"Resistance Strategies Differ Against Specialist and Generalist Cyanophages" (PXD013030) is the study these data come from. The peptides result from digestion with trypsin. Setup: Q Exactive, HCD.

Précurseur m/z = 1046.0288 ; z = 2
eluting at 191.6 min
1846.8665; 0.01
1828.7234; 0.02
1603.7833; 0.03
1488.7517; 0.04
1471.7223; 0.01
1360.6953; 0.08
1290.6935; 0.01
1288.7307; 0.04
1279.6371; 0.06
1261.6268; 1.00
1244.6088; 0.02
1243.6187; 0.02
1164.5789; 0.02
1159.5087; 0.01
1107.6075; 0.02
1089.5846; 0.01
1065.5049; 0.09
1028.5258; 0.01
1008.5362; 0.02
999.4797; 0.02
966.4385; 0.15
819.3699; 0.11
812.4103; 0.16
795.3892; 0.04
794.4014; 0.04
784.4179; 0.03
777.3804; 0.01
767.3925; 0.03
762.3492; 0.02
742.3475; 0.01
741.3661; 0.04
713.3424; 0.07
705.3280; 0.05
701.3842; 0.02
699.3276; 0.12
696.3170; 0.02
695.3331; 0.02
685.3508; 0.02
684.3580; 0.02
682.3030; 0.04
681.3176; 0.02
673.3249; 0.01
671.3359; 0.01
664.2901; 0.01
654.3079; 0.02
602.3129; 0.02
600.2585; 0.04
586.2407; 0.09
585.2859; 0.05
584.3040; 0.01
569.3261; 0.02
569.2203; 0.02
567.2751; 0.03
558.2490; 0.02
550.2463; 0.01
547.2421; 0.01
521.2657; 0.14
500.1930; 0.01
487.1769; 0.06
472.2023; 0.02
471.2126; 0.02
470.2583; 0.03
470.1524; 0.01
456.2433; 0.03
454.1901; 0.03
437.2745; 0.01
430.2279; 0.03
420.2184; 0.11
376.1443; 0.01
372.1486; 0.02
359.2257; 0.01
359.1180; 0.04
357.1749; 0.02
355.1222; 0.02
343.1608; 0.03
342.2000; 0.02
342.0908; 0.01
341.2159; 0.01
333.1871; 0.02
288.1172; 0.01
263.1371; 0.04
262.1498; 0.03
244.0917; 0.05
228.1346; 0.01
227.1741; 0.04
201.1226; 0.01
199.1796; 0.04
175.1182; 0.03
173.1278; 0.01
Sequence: LIDQDQVPVVFGGW[+15.9949]TSASR - fair
Assignments: 175.12: y1, 199.18: a2, 227.17: b2, 228.13: internal QV, 244.09: internal DQ, 262.15: y2, 333.19: y3, 342.20: b3, 343.16: internal DQV, 357.17: internal IDQ, 359.12: internal DQD, 372.15: internal QDQ, 420.22: y4, 470.26: b4, 472.20: internal IDQD, 487.18: internal DQDQ, 521.27: y5, 567.28: b5-H2O, 585.29: b5, 685.35: a6, 695.33: b6-H2O, 696.32: b6-NH3, 705.33: y6-H2O, 713.34: b6, 762.35: y7-H2O, 784.42: a7, 794.40: b7-H2O, 795.39: b7-NH3, 812.41: b7, 819.37: y8-H2O, 966.44: y9-H2O, 1008.54: b9, 1065.50: y10-H2O, 1089.58: b10-H2O, 1107.61: b10, 1164.58: y11-H2O, 1261.63: y12-H2O, 1279.64: y12, 1360.70: y13-H2O, 1488.75: y14-H2O, 1603.78: y15-H2O, 1846.87: y17-H2O